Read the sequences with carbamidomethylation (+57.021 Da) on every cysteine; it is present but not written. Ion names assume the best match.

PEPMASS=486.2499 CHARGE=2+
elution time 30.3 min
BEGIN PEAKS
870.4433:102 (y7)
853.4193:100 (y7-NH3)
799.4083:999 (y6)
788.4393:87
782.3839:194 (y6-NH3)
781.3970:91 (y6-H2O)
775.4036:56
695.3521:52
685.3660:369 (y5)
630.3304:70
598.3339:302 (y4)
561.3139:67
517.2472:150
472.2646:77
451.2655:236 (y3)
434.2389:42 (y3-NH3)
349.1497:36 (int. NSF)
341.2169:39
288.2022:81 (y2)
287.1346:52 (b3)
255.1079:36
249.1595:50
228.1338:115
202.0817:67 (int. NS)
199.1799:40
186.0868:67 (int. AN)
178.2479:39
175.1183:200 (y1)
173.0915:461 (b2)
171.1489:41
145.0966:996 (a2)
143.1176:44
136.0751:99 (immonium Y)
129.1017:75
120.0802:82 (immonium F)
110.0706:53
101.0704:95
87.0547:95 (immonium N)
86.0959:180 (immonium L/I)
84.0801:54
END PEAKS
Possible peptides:
* TANSFYLR (0.99)
Mods: none
Chemical formula: C44H66N12O13
Calculated mass: 970.4872 Da
Bonds covered: 7 of 7
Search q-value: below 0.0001
Neutral mass: 970.485 Da

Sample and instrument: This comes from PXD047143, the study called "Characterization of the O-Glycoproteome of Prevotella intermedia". The biological source of the sample is Prevotella intermedia ATCC 25611 = DSM 20706. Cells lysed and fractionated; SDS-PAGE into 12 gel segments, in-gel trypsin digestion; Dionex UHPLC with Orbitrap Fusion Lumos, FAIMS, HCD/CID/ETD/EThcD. The sample: strain: ATCC 25611. The sample was digested using trypsin. Note that the instrument was Orbitrap Fusion Lumos.